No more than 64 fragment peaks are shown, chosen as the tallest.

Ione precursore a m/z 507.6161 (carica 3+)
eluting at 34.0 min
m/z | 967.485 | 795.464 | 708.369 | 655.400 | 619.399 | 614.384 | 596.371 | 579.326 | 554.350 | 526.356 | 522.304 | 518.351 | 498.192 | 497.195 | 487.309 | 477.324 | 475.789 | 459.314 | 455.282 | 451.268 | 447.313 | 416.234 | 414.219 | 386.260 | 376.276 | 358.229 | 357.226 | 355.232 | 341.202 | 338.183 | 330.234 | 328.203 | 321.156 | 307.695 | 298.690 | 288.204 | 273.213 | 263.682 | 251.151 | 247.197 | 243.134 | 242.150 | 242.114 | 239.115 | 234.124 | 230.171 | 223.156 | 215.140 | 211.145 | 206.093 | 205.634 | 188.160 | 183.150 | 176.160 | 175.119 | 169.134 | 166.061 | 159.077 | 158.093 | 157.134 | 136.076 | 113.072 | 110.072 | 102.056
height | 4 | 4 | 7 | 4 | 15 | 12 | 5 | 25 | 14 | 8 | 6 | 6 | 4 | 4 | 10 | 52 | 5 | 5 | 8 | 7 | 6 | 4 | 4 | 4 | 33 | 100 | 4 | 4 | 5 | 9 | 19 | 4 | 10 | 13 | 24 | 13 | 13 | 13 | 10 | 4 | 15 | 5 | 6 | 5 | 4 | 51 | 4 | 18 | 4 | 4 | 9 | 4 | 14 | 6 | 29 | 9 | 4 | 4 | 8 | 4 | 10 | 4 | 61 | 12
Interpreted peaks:
| m/z | ion |
|---|---|
| 175.119 | y1 |
| 338.183 | y2 |
| 451.268 | y3 |
| 522.304 | y4 |
| 579.326 | y5 |
| 708.369 | y6 |
| 967.485 | y9 |
| 358.229 | b1 |
| 455.282 | b2 |
| 554.350 | b3 |
| 655.400 | b4 |
| 158.093 | y1-NH3 |
| 321.156 | y2-NH3 |
| 795.464 | b6-H2O |
| 330.234 | a1 |
| 526.356 | a3 |
| 242.150 | internal-GAL |
| 102.056 | imm(E) |
| 136.076 | imm(Y) |
| 230.171 | intact tag |
Peptide call: [TMT6plex]-QPVTGTEGALYR
Conf.: secure
Modifications: a TMT 6/10/11-plex tag on the N-terminus
Monoisotopic mass: 1519.8197 Da
Precursor mass error: +4.4 ppm
Matched intensity: 43%
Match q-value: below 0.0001
Protein: LIM and cysteine-rich domains protein 1 (Lmcd1, Q8VEE1)
Measured neutral mass: 1519.826 Da
Residues the ladder does not order: G5-T6

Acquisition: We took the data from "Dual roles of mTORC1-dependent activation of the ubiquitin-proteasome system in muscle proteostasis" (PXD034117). The analysed material came from Mus musculus. Sample details: material: skeletal muscle. Digestion protease: trypsin. Acquisition instrument: Q Exactive HF.